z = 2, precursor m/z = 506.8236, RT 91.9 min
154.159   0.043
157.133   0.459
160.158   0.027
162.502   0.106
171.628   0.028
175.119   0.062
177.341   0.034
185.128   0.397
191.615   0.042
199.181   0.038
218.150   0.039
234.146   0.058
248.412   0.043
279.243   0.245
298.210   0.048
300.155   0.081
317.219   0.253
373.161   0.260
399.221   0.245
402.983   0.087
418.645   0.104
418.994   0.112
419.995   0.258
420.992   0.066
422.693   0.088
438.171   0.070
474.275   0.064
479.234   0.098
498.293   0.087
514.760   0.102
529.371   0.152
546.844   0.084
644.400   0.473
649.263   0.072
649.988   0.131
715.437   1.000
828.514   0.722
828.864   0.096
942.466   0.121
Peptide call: ALIADLVVAK
Chance of being right: 0.50
Other possibilities: ALIADIVVAK (0.50)
Precursor neutral mass: 1011.633 Da
Fragment matches for the leading candidate:
- y7, 715.44
- y8, 828.51
- y6, 644.40
- a2, 157.13
- b2, 185.13
- y3, 317.22
- internal ADLV, 399.22
- y5, 529.37
- internal IAD, 300.16
- b3, 298.21
- y2, 218.15

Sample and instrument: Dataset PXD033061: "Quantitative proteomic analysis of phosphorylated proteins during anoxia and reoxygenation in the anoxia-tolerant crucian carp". Sample origin: Carassius carassius. Experimental condition: material: brain; extract: phosphopeptides (TiO2 enrichment). Digestion enzyme: trypsin. Note that the instrument was Q Exactive.